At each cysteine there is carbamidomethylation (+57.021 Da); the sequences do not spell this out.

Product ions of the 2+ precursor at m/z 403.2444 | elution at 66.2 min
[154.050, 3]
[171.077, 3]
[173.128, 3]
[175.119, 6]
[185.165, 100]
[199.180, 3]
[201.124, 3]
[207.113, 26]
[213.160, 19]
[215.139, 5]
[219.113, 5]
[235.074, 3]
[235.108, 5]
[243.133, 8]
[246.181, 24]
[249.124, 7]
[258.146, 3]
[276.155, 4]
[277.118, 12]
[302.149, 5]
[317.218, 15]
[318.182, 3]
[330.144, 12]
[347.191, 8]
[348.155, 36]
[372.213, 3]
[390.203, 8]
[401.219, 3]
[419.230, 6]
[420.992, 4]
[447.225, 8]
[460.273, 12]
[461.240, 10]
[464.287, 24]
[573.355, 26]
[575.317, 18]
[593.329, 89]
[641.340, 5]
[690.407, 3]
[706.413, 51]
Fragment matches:
246.181,y2
317.218,y3
464.287,y4
593.329,y5
706.413,y6
213.160,b2
575.317,y5-H2O
185.165,a2
215.139,internal-IE-CO
219.113,internal-FA
243.133,internal-IE
249.124,internal-EF-CO
277.118,internal-EF
318.182,internal-FAV
330.144,internal-EFA-H2O
348.155,internal-EFA
390.203,internal-IEF
447.225,internal-EFAV
461.240,internal-IEFA
Proposed sequence: VIEFAVK, probability 99%
Chemical formula: C39H64N8O10; Calculated monoisotopic mass: 804.4745 Da; Matched intensity: 77%; Cleavages seen: 5 of 6; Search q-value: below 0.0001; Organism: Aquifex aeolicus; Precursor neutral mass: 804.474 Da; Residues whose order the peaks leave open: V6-K7

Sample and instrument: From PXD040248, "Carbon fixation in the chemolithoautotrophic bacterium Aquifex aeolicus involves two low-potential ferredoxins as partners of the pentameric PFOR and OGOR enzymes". The sample was obtained from Aquifex aeolicus. The sample: strain: VF5; material: cells; medium: SME mineral medium with thiosulfate under H2/CO2; time: late exponential phase; extract: total protein extract (5% SDS), S-Trap digestion. Digestion of the proteins employed trypsin. MS instrument: Q Exactive | fragmentation: HCD.